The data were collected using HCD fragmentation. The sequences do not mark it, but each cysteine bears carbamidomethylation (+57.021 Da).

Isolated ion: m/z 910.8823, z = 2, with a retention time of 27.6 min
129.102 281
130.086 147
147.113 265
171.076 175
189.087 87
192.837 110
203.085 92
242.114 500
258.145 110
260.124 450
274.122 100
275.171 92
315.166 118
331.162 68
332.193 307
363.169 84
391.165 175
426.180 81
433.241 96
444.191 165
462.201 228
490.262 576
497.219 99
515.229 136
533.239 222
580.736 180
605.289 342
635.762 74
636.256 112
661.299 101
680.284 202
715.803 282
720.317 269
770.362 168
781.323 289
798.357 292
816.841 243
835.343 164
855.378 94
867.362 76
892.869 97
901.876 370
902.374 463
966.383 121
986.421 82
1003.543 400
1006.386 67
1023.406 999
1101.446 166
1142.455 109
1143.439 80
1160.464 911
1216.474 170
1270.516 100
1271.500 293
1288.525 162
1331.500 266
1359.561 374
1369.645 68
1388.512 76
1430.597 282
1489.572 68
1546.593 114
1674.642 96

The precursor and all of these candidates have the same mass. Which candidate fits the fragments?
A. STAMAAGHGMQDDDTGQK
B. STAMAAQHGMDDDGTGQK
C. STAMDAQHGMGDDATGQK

B, peptide STAMAAQHGMDDDGTGQK. Matching the b and y ions to the spectrum gives 21 for A, 36 for B and 16 for C.

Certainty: 99%
Peak identities:
129.102 → y1-H2O
130.086 → y1-NH3
147.113 → y1
171.076 → b2-H2O
189.087 → b2
203.085 → internal-AM
242.114 → b3-H2O
258.145 → y2-NH3
260.124 → b3
274.122 → internal-AMA
275.171 → y2
315.166 → y3-NH3
332.193 → y3
363.169 → a4
391.165 → b4
433.241 → y4
444.191 → b5-H2O
462.201 → b5
490.262 → y5
515.229 → b6-H2O
533.239 → b6
580.736 → y11++
605.289 → y6
635.762 → y12-H2O++
636.256 → y12-NH3++
661.299 → b7
680.284 → y13++
715.803 → y14++
720.317 → y7
770.362 → a8
781.323 → y15++
798.357 → b8
816.841 → y16++
835.343 → y8
855.378 → b9
867.362 → y17++
901.876 → precursor-H2O++
902.374 → precursor-NH3++
966.383 → y9
986.421 → b10
1006.386 → y10-NH3
1023.406 → y10
1101.446 → b11
1142.455 → y11-H2O
1143.439 → y11-NH3
1160.464 → y11
1216.474 → b12
1270.516 → y12-H2O
1271.500 → y12-NH3
1288.525 → y12
1331.500 → b13
1359.561 → y13
1388.512 → b14
1430.597 → y14
1489.572 → b15
1546.593 → b16
1674.642 → b17